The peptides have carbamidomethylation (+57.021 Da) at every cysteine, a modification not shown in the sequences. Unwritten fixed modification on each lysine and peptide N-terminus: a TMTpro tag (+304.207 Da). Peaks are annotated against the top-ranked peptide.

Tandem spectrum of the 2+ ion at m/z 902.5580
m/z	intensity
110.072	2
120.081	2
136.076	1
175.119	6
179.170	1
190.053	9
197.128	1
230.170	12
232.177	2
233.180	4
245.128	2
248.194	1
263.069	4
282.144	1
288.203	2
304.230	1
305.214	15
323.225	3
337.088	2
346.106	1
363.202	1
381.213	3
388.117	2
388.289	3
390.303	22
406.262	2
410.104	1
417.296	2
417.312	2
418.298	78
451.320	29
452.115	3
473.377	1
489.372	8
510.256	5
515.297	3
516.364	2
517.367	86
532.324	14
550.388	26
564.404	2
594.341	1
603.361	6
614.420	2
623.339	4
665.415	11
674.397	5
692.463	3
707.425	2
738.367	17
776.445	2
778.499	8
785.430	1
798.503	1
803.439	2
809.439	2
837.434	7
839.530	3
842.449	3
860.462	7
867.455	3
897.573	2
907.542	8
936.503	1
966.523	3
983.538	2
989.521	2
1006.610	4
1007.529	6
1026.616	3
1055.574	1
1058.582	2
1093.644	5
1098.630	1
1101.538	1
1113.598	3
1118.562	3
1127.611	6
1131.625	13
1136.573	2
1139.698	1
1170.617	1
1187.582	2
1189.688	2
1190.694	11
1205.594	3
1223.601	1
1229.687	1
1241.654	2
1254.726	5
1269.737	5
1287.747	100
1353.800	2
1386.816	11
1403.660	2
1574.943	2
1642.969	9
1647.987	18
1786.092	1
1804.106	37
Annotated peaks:
m/z 1287.747: y9
m/z 517.367: b2
m/z 418.298: b1
m/z 1804.106: precursor
m/z 451.320: y1
m/z 550.388: y2
m/z 390.303: a1
m/z 305.214: intact tag
m/z 1386.816: y10
m/z 1190.694: y8
m/z 665.415: y3
m/z 778.499: y4
m/z 489.372: a2
m/z 907.542: y5
m/z 1093.644: y7
m/z 1254.726: b9
m/z 1269.737: y9-H2O
m/z 510.256: internal PPSVE
m/z 623.339: internal PPSVEL
m/z 1006.610: y6
m/z 381.213: internal VPPS
m/z 1026.616: b7
m/z 897.573: b6
m/z 614.420: b3
m/z 1353.800: b10
m/z 1139.698: b8
m/z 197.128: internal VP
m/z 282.144: internal PPS
m/z 798.503: b5
Shortlist:
  IVPPSVELDVK (99%)
Modified residues: only the fixed ones | Calculated mass: 1803.1003 Da | Error: +0.6 ppm | From protein: Titin (TTN, A0A9F5I8Y1) | Position in protein: 16800-16810 | Organism: Python bivittatus | Measured neutral mass: 1803.101 Da | Order not fixed by the main ion series: none

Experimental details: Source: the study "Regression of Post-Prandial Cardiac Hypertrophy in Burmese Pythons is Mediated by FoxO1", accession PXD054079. Sample source (organism): Python bivittatus. Experimental condition: material: heart ventricle tissue; mixed: pooled feeding timepoints (TMT multiplex). Digestion enzyme: trypsin. Recorded on Q Exactive HF-X. Peaks come from MaxQuant's processed lists, in which most multiply charged fragments are given as 1+.